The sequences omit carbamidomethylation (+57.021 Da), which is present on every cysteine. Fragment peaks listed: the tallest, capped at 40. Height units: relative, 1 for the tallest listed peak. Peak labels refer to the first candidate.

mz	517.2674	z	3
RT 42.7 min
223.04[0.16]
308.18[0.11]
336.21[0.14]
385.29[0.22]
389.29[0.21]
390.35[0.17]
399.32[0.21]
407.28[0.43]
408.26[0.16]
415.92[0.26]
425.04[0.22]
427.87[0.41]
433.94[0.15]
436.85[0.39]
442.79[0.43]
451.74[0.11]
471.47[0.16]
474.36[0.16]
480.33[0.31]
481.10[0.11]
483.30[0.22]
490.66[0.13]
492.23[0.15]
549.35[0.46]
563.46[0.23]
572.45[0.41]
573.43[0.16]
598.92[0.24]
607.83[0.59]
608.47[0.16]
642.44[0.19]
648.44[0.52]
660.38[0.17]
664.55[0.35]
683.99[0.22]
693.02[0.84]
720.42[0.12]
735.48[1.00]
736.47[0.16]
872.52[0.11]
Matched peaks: 223.04 b2 | 308.18 a3 | 336.21 b3 | 389.29 y3 | 399.32 b8-H2O(2+) | 407.28 b4 | 436.85 y7(2+) | 442.79 b9-H2O(2+) | 451.74 b9(2+) | 471.47 y8-H2O(2+) | 480.33 y8(2+) | 549.35 y4 | 563.46 y10-H2O(2+) or a6 | 572.45 y10(2+) | 598.92 y11-H2O(2+) | 607.83 y11(2+) | 648.44 y5 | 660.38 b7-H2O | 664.55 y12(2+) | 683.99 y13-H2O(2+) | 693.02 y13(2+) | 735.48 y6 | 736.47 y6 13C | 872.52 y7
Suggested sequence: [Formyl]-HGLAIASHSVCLTR
Reliability: 0.85
Modifications: formylation on the N-terminus
Chemical formula: C65H108N22O20S
Mass error: -1.8 ppm
Intensity explained: 73%
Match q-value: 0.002
Order not shown by the fragments: I5-A6, L12-R14

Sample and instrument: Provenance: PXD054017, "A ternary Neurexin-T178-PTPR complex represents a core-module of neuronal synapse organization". Organisms in this study: Mus musculus and Rattus norvegicus. Conditions of this sample: material: brain membrane fraction; genotype: NRX3 knockout; treatment: affinity purification with anti-NRX3; method: Orbitrap Elite, CID top10. Cleavage enzyme: trypsin. Ion dissociation was performed by CID. Fragment m/z values are accurate only to about 0.5.